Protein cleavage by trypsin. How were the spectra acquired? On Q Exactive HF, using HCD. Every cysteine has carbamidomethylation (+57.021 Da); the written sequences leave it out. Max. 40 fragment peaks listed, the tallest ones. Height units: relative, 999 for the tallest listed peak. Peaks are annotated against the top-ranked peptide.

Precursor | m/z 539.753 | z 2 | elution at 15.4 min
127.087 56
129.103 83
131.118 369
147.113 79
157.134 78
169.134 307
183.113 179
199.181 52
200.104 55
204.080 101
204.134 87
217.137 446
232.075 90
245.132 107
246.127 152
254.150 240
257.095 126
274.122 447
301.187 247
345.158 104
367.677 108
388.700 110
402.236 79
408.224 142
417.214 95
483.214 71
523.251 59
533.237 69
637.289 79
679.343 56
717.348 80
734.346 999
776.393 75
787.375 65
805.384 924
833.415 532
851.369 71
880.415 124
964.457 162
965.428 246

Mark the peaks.
y(1) +K = 147.113; y(2) +G = 204.134; y(4) +GF = 408.224; y(5) +D = 523.251; y(6) +N = 637.289; y(7) +P = 734.346; y(7)^2+ = 367.677; y(8) +A = 805.384; y(9)^2+ +C = 483.214; b(2) +LC = 274.122; b(3) +A = 345.158; y(1)-18 = 129.103; y(8)-18 = 787.375; a(2) = 246.127; int CA-28 = 204.080; int CA = 232.075

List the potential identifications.
LCAPNDGFGK
Confidence: very high
Alternatives: none close

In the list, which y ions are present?
y1, y2, y4, y5, y6, y7, y8 and y9.